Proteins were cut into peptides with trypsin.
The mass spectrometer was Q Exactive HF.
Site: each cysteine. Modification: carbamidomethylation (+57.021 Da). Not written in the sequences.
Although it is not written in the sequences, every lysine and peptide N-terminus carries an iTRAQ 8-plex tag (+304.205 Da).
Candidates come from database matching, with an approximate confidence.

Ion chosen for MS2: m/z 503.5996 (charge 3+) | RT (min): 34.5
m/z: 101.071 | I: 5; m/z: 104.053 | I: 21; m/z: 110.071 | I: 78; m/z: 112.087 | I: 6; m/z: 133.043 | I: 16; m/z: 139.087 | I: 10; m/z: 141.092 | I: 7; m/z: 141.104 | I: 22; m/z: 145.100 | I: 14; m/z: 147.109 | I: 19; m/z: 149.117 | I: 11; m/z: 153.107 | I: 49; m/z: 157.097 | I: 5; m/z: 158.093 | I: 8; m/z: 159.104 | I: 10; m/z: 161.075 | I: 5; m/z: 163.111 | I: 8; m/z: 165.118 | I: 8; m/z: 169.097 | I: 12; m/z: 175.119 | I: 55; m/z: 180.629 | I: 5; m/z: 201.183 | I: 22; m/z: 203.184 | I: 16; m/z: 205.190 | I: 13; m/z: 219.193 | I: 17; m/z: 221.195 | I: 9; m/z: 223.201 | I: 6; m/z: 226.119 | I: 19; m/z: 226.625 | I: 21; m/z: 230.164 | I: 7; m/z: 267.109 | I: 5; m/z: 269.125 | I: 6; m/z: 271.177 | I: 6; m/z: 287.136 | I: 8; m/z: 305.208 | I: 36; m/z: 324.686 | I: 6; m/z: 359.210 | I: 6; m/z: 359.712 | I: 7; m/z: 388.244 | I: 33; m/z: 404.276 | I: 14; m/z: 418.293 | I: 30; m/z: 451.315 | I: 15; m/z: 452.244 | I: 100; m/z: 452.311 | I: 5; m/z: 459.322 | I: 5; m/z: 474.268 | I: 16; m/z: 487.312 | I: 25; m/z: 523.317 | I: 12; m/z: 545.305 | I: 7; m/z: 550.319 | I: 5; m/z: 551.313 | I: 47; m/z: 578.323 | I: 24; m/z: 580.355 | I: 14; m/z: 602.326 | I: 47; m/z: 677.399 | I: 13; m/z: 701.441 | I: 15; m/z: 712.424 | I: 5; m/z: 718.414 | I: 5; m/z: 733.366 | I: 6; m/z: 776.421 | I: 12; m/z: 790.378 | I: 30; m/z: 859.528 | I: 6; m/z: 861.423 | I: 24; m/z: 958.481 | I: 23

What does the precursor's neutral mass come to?
1507.777 Da; that is (m/z − 1.00728) times 3.

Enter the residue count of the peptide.
The peptide has 12 residues.

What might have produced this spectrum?
M[Oxidation]VPAGMGAGLER
Chance of being right: 99%

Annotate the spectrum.
104.053  imm(M)
112.087  imm(R-17)
158.093  y1-17
175.119  y1
226.119  int. PAG
287.136  y2-17
452.244  b1
474.268  y4
523.317  a2
545.305  y5
551.313  b2
602.326  y6
733.366  y7
776.421  b5
790.378  y8
861.423  y9
958.481  y10

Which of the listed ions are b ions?
b1, b2 and b5.

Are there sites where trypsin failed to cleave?
None were missed.

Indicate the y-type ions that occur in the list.
y1, y4, y5, y6, y7, y8, y9 and y10.

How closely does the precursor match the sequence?
Expected m/z 503.6004; deviation -1.6 ppm.